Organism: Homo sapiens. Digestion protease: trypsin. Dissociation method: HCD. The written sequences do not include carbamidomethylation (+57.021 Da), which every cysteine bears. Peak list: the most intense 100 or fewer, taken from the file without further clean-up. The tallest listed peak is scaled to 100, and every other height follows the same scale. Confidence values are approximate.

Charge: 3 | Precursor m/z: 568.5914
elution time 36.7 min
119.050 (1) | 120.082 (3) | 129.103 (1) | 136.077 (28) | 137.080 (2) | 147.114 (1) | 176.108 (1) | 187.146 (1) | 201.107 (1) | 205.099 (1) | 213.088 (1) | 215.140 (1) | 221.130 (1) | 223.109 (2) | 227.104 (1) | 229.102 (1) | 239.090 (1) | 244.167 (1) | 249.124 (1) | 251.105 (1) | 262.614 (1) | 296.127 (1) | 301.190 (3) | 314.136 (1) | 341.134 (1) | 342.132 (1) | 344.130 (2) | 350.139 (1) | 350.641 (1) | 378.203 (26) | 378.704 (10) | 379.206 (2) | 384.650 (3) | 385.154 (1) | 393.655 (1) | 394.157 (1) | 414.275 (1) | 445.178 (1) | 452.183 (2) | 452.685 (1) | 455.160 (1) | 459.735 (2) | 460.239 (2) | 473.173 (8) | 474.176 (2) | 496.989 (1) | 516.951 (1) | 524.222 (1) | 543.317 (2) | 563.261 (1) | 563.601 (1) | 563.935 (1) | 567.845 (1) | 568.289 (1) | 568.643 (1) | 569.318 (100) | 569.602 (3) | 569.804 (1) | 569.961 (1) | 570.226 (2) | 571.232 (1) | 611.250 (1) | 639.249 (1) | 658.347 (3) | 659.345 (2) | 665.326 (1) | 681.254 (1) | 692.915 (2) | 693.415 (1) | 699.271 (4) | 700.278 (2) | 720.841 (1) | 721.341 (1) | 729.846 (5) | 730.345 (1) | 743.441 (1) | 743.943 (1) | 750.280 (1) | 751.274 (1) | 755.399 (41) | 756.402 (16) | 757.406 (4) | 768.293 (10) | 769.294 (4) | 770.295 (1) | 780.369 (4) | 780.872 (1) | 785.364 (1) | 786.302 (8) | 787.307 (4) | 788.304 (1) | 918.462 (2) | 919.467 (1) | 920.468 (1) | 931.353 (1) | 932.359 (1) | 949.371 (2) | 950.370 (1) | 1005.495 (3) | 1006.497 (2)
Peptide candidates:
1. PMDEPESYPDEIGPK (prob. 99%)
Modifications: none; Formula: C74H110N16O28S; From protein: Procollagen galactosyltransferase 2 (COLGALT2, Q8IYK4); Location: 120-134
Labelled peaks:
* 129.103 = y1-H2O
* 136.077 = imm(Y)
* 137.080 = imm(Y) 13C
* 147.114 = y1
* 201.107 = a2
* 213.088 = int PD
* 223.109 = int SY-CO
* 227.104 = int EP
* 229.102 = b2
* 244.167 = y2
* 251.105 = int SY
* 296.127 = int PES-H2O
* 301.190 = y3
* 314.136 = int PES
* 342.132 = int DEP
* 344.130 = b3
* 378.203 = y7++
* 378.704 = y7++ 13C
* 379.206 = y7++ 13C2
* 414.275 = y4
* 445.178 = a4
* 455.160 = b4-H2O
* 459.735 = y8++
* 460.239 = y8++ 13C
* 473.173 = b4
* 474.176 = b4 13C
* 543.317 = y5
* 570.226 = b5
* 571.232 = b5 13C
* 658.347 = y6
* 659.345 = y6 13C
* 681.254 = b6-H2O
* 699.271 = b6
* 700.278 = b6 13C
* 755.399 = y7
* 756.402 = y7 13C
* 757.406 = y7 13C2
* 768.293 = b7-H2O
* 769.294 = b7-H2O 13C
* 770.295 = b7-H2O 13C2
* 786.302 = b7
* 787.307 = b7 13C
* 788.304 = b7 13C2
* 918.462 = y8
* 919.467 = y8 13C
* 920.468 = y8 13C2
* 931.353 = b8-H2O
* 932.359 = b8-H2O 13C
* 949.371 = b8
* 950.370 = b8 13C
* 1005.495 = y9
* 1006.497 = y9 13C